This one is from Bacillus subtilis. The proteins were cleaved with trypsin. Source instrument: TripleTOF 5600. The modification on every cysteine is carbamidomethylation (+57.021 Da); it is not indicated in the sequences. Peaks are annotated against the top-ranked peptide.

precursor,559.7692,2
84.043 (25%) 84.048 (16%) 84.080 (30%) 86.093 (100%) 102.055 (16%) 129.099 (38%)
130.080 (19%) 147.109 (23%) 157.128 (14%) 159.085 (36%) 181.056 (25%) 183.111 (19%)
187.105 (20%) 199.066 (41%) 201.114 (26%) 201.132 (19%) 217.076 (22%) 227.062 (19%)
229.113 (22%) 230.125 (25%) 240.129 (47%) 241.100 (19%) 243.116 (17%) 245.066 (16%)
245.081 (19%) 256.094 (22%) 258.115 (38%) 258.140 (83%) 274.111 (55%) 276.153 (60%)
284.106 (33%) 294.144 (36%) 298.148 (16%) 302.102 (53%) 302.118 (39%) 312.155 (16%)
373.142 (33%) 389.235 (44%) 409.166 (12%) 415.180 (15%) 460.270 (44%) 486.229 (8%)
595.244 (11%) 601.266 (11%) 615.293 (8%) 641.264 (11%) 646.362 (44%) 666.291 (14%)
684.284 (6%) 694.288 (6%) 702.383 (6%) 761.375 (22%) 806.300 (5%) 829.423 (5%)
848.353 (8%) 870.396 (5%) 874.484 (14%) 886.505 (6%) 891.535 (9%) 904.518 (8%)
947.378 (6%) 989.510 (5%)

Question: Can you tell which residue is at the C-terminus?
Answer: K, lysine.

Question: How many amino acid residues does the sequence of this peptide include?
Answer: It has 9 residues.

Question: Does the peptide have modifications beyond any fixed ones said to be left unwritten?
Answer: No reportable modification.

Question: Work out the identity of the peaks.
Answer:
| m/z | ion |
|---|---|
| 84.043 | Imm-E-18 |
| 84.080 | Imm-K-17 |
| 102.055 | a1 |
| 227.062 | b2-18 |
| 245.081 | b2 |
| 258.140 | y2-18 |
| 276.153 | y2 |
| 389.235 | y3 |
| 460.270 | y4 |
| 641.264 | b5-18 |
| 646.362 | y5 |
| 761.375 | y6 |
| 874.484 | y7 |
| 989.510 | y8 |

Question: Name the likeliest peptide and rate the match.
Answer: EDLDWAIEK (confident)

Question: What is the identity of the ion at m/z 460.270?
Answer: The signal at m/z 460.270 corresponds to y4, namely the last 4 residues (AIEK), charge 1+.

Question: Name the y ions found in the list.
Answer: y2, y3, y4, y5, y6, y7 and y8.